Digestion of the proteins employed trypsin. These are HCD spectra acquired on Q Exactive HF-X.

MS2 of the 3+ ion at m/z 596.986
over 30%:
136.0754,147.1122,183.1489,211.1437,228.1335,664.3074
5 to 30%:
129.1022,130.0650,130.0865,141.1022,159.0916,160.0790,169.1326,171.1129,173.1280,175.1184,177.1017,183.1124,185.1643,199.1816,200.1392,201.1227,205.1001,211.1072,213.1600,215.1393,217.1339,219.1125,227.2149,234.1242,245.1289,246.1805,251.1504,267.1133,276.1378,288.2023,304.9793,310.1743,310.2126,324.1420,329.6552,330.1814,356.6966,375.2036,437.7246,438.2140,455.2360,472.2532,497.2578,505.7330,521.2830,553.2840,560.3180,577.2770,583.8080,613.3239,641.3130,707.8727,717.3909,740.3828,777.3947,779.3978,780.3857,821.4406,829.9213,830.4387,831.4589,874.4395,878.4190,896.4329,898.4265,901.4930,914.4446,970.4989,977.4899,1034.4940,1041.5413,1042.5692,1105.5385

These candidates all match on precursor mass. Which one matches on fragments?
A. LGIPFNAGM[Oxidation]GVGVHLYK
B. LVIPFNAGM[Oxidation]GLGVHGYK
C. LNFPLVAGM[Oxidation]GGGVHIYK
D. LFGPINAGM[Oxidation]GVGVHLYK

It's C: LNFPLVAGM[Oxidation]GGGVHIYK. Matched b and y fragment ions: 5 for A, 9 for B, 13 for C and 4 for D.

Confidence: confident
Ions assigned:
- y1-H2O, 129.1022
- y1-NH3, 130.0865
- immonium Y, 136.0754
- y1, 147.1122
- a2, 200.1392
- b2-NH3, 211.1072
- b2, 228.1335
- y2, 310.1743
- int(PLV), 310.2126
- b3, 375.2036
- b4-NH3, 455.2360
- b4, 472.2532
- y11++, 553.2840
- y4, 560.3180
- y14++, 707.8727
- b15++, 740.3828
- y16-NH3++, 829.9213
- y8, 830.4387
- y9, 977.4899
- y10, 1034.4940
- y11-CH4SO, 1041.5413
- y11, 1105.5385